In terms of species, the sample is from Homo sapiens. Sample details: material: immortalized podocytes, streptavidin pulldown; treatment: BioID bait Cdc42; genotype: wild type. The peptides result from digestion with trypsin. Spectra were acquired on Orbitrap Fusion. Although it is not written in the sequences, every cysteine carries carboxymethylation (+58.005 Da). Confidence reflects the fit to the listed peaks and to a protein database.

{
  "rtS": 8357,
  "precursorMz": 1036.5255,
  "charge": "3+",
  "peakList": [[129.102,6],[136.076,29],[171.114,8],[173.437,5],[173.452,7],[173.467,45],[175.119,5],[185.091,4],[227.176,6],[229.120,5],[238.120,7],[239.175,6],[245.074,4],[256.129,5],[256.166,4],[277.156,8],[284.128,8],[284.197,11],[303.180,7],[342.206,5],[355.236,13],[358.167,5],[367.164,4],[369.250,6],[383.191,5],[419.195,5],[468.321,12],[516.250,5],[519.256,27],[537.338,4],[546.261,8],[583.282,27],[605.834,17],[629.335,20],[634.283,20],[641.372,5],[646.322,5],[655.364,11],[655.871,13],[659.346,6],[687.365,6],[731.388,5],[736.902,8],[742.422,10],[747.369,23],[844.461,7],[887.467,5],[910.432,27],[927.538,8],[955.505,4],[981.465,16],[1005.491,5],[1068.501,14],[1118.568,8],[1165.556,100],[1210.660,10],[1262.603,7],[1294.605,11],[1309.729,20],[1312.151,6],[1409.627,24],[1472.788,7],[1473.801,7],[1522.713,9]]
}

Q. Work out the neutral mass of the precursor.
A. 3106.555 Da, which is the difference m/z − 1.00728 multiplied by 3.

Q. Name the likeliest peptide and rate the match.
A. VALALCLGKPADVYLIDEPSAYLDSEQR, probability 0.99

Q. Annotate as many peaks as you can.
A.
m/z 136.08: immonium Y
m/z 171.11: b2
m/z 175.12: y1
m/z 185.09: PS internal
m/z 227.18: LI internal
m/z 229.12: ID internal
m/z 238.12: PSA-H2O internal
m/z 256.13: PSA internal
m/z 256.17: ALA internal
m/z 277.16: YL internal
m/z 284.13: PAD internal
m/z 284.20: b3
m/z 303.18: y2
m/z 342.21: LID internal
m/z 355.24: b4
m/z 369.25: ALAL internal
m/z 419.20: PSAY internal
m/z 468.32: b5
m/z 519.26: y4
m/z 546.26: PADVY internal
m/z 583.28: y10^2+
m/z 605.83: b12^2+
m/z 629.34: b6
m/z 634.28: y5
m/z 655.36: b13^2+
m/z 655.87: b13^2+ M+1
m/z 659.35: PADVYL internal
m/z 736.90: b14^2+
m/z 742.42: b7
m/z 747.37: y6
m/z 910.43: y7
m/z 927.54: b9
m/z 981.47: y8
m/z 1068.50: y9
m/z 1165.56: y10
m/z 1210.66: b12
m/z 1294.61: y11
m/z 1309.73: b13
m/z 1409.63: y12
m/z 1472.79: b14
m/z 1473.80: b14 M+1
m/z 1522.71: y13

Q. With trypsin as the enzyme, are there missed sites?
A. None were missed.

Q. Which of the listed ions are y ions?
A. y1, y2, y4, y5, y6, y7, y8, y9, y10, y11, y12 and y13.

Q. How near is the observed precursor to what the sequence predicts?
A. The m/z calculates to 1036.5250, so the error is +0.5 ppm.